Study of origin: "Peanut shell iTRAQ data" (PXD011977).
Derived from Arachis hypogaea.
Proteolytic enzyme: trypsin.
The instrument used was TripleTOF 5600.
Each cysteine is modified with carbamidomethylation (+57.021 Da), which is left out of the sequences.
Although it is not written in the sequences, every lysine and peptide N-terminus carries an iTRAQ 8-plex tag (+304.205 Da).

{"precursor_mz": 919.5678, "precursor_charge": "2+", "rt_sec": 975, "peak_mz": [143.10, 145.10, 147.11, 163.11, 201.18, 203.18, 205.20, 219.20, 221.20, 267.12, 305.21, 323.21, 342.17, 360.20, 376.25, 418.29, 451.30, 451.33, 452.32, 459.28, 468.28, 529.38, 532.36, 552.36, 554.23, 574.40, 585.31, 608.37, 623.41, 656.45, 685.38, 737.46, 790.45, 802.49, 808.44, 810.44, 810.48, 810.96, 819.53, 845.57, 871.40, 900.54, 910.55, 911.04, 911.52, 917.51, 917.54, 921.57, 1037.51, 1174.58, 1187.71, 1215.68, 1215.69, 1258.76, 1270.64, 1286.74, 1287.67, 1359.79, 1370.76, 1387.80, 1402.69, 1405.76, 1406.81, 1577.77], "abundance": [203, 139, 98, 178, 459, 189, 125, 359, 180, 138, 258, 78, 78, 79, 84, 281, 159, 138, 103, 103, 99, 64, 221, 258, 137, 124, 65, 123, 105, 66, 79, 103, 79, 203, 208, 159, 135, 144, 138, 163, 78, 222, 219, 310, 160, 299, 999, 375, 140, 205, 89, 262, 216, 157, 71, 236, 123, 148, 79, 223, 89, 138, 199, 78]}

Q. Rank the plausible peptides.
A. LRVEDALNATK, probability 0.98

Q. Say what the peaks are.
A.
552.36 y(2) +TK
623.41 y(3) +A
921.57 y(6) +ALN
418.29 b(1) +L
574.40 b(2) +R
917.54 b(5) +VED
459.28 b(5)^2
1215.69 b(8) +ALN
1286.74 b(9) +A
1387.80 b(10) +T
656.45 b(3)-17
1370.76 b(10)-17
1187.71 a(8)
1359.79 a(10)
910.55 prec-18^2
911.04 prec-17^2
305.21 cleaved tag

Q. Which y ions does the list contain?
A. y2, y3 and y6.

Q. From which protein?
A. RuBisCO large subunit-binding protein subunit beta (Ahy_A07g036958, A0A445CHG7), residues 450 to 460 (other genes whose proteins hold it: 3).

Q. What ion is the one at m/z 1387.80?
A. m/z 1387.80 is identified as b(10), representing the first 10 residues (LRVEDALNAT), charge 1+.